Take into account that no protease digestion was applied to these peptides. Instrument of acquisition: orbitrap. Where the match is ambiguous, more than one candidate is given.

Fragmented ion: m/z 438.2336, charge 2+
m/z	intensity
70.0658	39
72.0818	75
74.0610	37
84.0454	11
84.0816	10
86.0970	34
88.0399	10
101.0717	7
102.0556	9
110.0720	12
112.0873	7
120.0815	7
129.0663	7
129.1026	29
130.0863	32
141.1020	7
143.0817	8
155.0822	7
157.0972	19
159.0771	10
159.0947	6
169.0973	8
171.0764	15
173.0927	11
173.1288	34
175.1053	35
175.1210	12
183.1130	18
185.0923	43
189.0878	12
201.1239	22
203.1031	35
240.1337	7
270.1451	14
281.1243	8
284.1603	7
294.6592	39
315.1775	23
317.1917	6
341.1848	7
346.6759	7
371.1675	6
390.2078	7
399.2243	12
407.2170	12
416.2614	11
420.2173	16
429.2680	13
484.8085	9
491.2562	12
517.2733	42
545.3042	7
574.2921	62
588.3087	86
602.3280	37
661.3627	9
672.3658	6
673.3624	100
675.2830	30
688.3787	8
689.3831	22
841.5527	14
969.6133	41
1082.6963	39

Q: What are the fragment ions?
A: 175.1210 y1 | 317.1917 y3 | 416.2614 y4 | 545.3042 y5 | 602.3280 y6 | 673.3624 y7 | 203.1031 b2 | 185.0923 b2-H2O | 74.0610 a1 | 175.1053 a2 | 72.0818 imm V | 84.0454 imm E-H2O | 102.0556 imm E | 112.0873 imm R-NH3

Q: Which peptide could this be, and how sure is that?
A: TTAGEVAAR [0.99]

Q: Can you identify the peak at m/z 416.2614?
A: mz=416.2614; ion=y4; description=the last 4 residues (VAAR), charge 1+

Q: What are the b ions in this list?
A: b2.

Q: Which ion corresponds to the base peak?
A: The identity of the m/z 673.3624 peak is y7: the last 7 residues (AGEVAAR), charge 1+.

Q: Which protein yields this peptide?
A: PH domain leucine-rich repeat-containing protein phosphatase 1 (PHLPP1, O60346), residues 225 to 233.